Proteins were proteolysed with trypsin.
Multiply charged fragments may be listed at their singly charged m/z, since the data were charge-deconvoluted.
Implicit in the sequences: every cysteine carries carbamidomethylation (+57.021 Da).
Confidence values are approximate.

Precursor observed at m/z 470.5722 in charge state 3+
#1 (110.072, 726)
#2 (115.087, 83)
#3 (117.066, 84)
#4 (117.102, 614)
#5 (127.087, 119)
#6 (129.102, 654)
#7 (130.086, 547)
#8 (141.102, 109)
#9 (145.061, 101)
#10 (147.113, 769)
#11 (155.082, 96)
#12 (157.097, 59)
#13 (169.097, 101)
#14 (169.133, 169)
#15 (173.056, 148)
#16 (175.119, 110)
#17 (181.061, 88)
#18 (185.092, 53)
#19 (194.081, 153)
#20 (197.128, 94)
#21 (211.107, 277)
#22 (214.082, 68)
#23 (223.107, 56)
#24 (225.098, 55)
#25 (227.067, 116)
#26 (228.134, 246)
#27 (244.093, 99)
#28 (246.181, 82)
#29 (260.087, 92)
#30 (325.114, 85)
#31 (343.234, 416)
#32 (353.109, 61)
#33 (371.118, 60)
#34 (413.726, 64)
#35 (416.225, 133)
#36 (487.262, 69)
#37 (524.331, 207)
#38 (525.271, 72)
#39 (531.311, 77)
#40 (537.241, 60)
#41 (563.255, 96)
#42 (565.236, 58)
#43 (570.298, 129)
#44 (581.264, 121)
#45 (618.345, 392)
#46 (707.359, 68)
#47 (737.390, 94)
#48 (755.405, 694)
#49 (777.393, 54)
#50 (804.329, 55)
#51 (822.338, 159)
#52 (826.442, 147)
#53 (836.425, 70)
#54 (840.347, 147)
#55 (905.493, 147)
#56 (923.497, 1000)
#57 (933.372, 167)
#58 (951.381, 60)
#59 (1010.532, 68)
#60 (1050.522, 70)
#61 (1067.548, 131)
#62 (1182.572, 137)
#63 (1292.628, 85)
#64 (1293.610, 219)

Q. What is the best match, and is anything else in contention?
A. VQDGSPAHSSTPVK
Chance of being right: 0.99

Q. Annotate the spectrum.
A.
147.11 → y1 +K
246.18 → y2 +V
343.23 → y3 +P
531.31 → y5 +ST
618.35 → y6 +S
755.41 → y7 +H
826.44 → y8 +A
413.73 → y8++
923.50 → y9 +P
1010.53 → y10 +S
1067.55 → y11 +G
1182.57 → y12 +D
228.13 → b2 +VQ
129.10 → y1-H2O
130.09 → y1-NH3
737.39 → y7-H2O
1050.52 → y11-NH3
525.27 → y11-H2O++
1292.63 → y13-H2O
1293.61 → y13-NH3
211.11 → b2-NH3
117.07 → int(GS-CO)
141.10 → int(PA-CO)
145.06 → int(GS)
157.10 → int(SP-CO)
169.10 → int(PA)
169.13 → int(PV-CO)
173.06 → int(DG)
185.09 → int(SP)
197.13 → int(PV)
225.10 → int(HS)
244.09 → int(QD)
260.09 → int(DGS)
581.26 → int(PAHSST)
110.07 → immonium H

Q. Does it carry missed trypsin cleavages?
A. None.

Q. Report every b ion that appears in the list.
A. b2.

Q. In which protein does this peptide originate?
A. Uncharacterized protein LOC118278690 isoform X1 (LOC118278690, A0A9R0E6L3, Spodoptera frugiperda), residues 451 to 464 (not unique: other genes encoding it, 2).

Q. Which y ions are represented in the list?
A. y1, y2, y3, y5, y6, y7, y8, y9, y10, y11 and y12.